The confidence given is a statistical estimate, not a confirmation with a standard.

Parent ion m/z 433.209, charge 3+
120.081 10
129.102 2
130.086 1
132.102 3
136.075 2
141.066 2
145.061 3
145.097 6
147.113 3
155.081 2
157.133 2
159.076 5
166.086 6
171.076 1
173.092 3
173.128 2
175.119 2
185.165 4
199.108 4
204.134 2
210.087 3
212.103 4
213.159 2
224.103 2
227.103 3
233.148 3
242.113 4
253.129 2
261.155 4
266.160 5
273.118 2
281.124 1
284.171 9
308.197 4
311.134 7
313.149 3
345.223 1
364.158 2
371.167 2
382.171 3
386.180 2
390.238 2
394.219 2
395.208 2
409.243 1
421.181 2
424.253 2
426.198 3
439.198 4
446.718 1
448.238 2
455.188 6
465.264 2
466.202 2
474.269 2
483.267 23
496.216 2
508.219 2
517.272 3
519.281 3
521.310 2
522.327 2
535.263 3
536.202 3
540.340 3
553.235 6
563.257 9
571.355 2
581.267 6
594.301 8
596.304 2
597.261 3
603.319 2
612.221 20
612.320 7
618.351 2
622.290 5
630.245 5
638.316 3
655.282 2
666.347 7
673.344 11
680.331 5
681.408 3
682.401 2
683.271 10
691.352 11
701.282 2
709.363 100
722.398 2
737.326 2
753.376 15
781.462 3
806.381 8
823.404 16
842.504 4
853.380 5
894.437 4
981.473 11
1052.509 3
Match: GSTASANPEAQHK - high, 99%
Elemental formula: C52H84N18O21
Calculated mass: 1296.6058 Da
Matched intensity: 49%
Cleavages seen: 9 of 12
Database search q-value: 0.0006
Measured neutral mass: 1296.605 Da
Termini: one end was not made by the enzyme
Order not fixed by the main ion series: G1-S2, P8-E9, A10-Q11
Ions assigned: {"709.363": "y6", "483.267": "y4", "823.404": "y7", "691.352": "y6-18", "981.473": "y9", "284.171": "y2", "563.257": "PEAQH internal", "594.301": "y5-18", "806.381": "y7-17", "145.097": "TA-28 internal", "159.076": "AS internal", "266.160": "y2-18", "894.437": "y8", "212.103": "NP internal", "199.108": "PE-28 internal", "227.103": "PE internal", "1052.509": "y10", "173.092": "TA internal", "147.113": "y1", "426.198": "PEAQ internal", "145.061": "b2", "129.102": "y1-18", "395.208": "y3-17", "273.118": "SAN internal", "466.202": "EAQH internal", "141.066": "AS-18 internal", "155.081": "TA-18 internal", "394.219": "y3-18", "130.086": "y1-17"}

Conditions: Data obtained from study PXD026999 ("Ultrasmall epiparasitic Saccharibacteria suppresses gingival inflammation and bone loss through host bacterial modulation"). Organism(s): Schaalia odontolytica. Sample details: material: cell wall; medium: brain heart infusion (BHI) broth; time: 24 h growth; extract: mutanolysin-released cell wall proteins. Peptides were generated by digestion with trypsin. Source instrument: Orbitrap Fusion.